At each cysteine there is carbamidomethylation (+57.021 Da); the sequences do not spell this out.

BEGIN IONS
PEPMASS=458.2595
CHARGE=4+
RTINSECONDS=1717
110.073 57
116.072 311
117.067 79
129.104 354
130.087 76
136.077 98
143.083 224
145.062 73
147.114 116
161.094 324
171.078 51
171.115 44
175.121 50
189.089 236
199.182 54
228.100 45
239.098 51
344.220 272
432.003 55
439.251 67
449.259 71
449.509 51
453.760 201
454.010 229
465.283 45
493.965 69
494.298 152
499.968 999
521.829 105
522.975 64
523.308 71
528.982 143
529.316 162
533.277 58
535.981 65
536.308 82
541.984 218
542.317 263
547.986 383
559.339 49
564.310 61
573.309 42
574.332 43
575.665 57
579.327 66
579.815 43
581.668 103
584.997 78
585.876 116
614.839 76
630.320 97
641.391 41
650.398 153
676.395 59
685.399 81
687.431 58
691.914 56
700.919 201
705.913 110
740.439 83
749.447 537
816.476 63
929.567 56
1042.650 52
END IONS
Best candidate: STGSPTEKLIEKRQGAK
Chance of being right: 99%
Next best: n/a
Molecular formula: C77H136N24O27
Calculated monoisotopic mass: 1829.0007 Da
Precursor mass error: +4.5 ppm
Share of listed intensity explained: 65%
Cleavages seen: 13 of 16
Protein: Carbohydrate sulfotransferase 9 (CHST9, Q7L1S5)
Protein positions: 124-140
Measured neutral mass: 1829.009 Da
Annotation: 147.114 -> y1 +K | 559.339 -> y5 | 687.431 -> y6 +K | 344.220 -> y6++ | 816.476 -> y7 +E | 929.567 -> y8 +I | 465.283 -> y8++ | 1042.650 -> y9 +L | 521.829 -> y9++ | 585.876 -> y10++ +K | 650.398 -> y11++ +E | 700.919 -> y12++ +T | 749.447 -> y13++ +P | 499.968 -> y13+++ | 528.982 -> y14+++ +S | 547.986 -> y15+++ +G | 581.668 -> y16+++ +T | 189.089 -> b2 +ST | 129.104 -> y1-H2O | 130.087 -> y1-NH3 | 641.391 -> y11-H2O++ | 691.914 -> y12-H2O++ | 740.439 -> y13-H2O++ | 171.078 -> b2-H2O | 228.100 -> b3-H2O | 161.094 -> a2 | 453.760 -> precursor-H2O++++ | 454.010 -> precursor-NH3++++ | 117.067 -> internal GS-CO | 145.062 -> internal GS | 529.316 -> y14+++ isotope

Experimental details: Species of origin: Homo sapiens. Proteolysis: trypsin. Which fragmentation method? HCD.